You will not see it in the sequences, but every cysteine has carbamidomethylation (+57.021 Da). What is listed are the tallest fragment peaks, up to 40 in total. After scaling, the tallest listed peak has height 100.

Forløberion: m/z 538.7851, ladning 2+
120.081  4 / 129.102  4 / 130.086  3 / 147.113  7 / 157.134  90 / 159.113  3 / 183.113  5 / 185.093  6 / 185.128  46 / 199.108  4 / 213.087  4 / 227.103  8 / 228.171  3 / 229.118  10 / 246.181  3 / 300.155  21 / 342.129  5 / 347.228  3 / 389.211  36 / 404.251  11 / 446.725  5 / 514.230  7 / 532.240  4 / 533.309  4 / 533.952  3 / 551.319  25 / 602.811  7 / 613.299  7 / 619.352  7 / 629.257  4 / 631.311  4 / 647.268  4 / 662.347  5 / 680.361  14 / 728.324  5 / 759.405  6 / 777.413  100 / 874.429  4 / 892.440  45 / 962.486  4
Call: ALDPEFGTVK
Probability correct: 99%
Runners-up: none close
Elemental formula: C49H77N11O16
Theoretical neutral mass: 1075.5550 Da
Precursor mass error: +0.6 ppm
Source protein: Dixin (DIXDC1, Q155Q3)
Position in protein: 646-655
Taxon: Homo sapiens
Precursor neutral mass: 1075.556 Da
Order not shown by the fragments: A1-L2
Fragment ions: {"147.113": "y1", "246.181": "y2", "347.228": "y3", "404.251": "y4", "551.319": "y5", "680.361": "y6", "777.413": "y7", "389.211": "y7++", "892.440": "y8", "446.725": "y8++", "185.128": "b2", "300.155": "b3", "129.102": "y1-H2O", "130.086": "y1-NH3", "228.171": "y2-H2O", "533.309": "y5-H2O", "662.347": "y6-H2O", "759.405": "y7-H2O", "874.429": "y8-H2O", "157.134": "a2", "185.093": "int. DP-CO", "199.108": "int. PE-CO", "213.087": "int. DP", "227.103": "int. PE", "229.118": "int. LD", "342.129": "int. DPE", "532.240": "int. PEFGT", "631.311": "int. PEFGTV", "120.081": "immonium F"}

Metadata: Sample species: Homo sapiens. Digest: trypsin. MS2 fragmentation method: HCD.